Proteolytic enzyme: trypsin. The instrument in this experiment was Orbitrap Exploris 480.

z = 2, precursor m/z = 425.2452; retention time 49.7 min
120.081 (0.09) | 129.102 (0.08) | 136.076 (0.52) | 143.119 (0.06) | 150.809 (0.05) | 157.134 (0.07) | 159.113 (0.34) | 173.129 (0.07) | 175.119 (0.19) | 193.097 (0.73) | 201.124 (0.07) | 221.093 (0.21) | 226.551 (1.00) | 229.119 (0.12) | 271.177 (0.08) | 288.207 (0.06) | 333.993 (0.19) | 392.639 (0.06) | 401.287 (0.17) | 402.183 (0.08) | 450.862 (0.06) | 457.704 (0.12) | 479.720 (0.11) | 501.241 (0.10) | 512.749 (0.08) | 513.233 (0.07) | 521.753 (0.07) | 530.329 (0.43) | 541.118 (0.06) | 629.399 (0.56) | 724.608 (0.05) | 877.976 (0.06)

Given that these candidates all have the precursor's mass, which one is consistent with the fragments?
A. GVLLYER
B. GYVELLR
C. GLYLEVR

Choice B (GYVELLR).

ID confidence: 99%
Assigned peaks: 193.097: a2 | 629.399: y5 | 136.076: imm. Y | 530.329: y4 | 221.093: b2 | 175.119: y1 | 401.287: y3 | 229.119: internal VE | 271.177: y2-NH3 | 201.124: internal VE-CO | 288.207: y2